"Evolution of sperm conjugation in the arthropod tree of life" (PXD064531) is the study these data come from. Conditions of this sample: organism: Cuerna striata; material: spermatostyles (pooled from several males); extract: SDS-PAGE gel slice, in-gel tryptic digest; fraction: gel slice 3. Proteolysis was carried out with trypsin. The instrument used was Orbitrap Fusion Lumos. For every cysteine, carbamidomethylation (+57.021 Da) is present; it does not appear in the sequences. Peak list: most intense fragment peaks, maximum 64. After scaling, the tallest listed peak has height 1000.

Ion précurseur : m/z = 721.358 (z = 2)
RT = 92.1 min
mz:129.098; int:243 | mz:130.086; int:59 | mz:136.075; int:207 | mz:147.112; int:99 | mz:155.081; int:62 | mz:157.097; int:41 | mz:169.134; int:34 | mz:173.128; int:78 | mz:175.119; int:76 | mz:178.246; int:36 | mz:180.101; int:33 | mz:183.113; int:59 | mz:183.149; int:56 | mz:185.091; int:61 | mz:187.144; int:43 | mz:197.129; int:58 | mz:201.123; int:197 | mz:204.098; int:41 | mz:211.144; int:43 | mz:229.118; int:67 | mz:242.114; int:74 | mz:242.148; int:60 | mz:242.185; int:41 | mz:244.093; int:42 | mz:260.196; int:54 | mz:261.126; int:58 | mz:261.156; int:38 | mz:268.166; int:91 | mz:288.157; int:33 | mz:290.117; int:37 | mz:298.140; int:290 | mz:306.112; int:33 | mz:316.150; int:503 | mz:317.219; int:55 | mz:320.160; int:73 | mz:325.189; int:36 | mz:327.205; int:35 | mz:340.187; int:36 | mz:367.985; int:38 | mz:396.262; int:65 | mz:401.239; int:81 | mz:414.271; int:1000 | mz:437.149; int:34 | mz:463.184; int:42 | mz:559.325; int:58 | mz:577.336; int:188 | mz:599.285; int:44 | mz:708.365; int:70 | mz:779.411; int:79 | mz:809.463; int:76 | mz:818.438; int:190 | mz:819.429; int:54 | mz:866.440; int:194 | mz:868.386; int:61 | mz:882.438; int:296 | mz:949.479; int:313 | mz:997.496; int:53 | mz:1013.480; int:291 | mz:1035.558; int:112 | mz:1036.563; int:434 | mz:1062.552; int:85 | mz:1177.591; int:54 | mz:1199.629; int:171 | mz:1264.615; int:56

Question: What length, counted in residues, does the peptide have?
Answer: It contains 13 residues.

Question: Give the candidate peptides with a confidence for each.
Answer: LSDLM[+15.9949]SAMYPGLK
Probability correct: 0.99

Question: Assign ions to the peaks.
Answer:
  414.271 y4
  316.150 b3
  949.479 y9-CH4SO
  1013.480 y9
  298.140 b3-H2O
  136.075 imm. Y
  201.123 b2
  866.440 y8
  577.336 y5
  147.112 y1
  268.166 int PGL
  779.411 y7
  173.128 a2
  708.365 y6
  229.118 int DL
  396.262 y4-H2O
  155.081 int PG
  183.113 b2-H2O
  130.086 y1-NH3
  261.126 int LM[+15.9949]
  1264.615 y12-CH4SO
  317.219 y3
  1177.591 y11-CH4SO
  260.196 y2
  463.184 int SDLM[+15.9949]
  242.185 y2-H2O
  290.117 int SAM
  437.149 int M[+15.9949]SAM
  306.112 int M[+15.9949]SA
  288.157 a3